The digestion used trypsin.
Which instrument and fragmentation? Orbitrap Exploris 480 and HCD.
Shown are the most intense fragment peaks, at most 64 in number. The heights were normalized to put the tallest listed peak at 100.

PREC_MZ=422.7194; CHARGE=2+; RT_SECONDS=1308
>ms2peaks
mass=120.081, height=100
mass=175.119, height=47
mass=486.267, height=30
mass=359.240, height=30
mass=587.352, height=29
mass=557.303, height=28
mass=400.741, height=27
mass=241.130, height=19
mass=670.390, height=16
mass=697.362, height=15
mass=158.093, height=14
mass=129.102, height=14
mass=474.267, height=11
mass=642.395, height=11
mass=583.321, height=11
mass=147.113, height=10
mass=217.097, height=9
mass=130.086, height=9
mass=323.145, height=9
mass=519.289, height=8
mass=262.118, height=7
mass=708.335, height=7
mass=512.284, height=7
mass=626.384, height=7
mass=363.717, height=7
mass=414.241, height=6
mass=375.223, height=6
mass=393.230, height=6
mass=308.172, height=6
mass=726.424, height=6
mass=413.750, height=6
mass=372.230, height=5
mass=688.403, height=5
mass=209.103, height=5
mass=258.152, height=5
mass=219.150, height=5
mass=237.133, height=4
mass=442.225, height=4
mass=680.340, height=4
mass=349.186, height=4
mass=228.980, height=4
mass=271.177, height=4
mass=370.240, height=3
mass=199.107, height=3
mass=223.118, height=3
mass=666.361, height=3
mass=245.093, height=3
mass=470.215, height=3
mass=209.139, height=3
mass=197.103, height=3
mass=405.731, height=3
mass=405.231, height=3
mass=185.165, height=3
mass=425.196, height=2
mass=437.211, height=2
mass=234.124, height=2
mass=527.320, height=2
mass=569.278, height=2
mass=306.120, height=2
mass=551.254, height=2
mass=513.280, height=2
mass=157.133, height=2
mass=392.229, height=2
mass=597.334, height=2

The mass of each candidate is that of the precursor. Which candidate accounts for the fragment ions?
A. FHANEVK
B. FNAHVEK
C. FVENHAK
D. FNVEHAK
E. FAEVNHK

B
b and y ions with a match: 5 for A, 9 for B, 3 for C, 5 for D and 3 for E.

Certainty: 99%
Fragment matches: 147.113 [y1], 375.223 [y3], 512.284 [y4], 583.321 [y5], 697.362 [y6], 349.186 [y6++], 262.118 [b2], 470.215 [b4], 569.278 [b5], 129.102 [y1-H2O], 130.086 [y1-NH3], 680.340 [y6-NH3], 245.093 [b2-NH3], 234.124 [a2], 308.172 [int. AHV], 323.145 [int. NAH], 437.211 [int. AHVE], 120.081 [F immonium]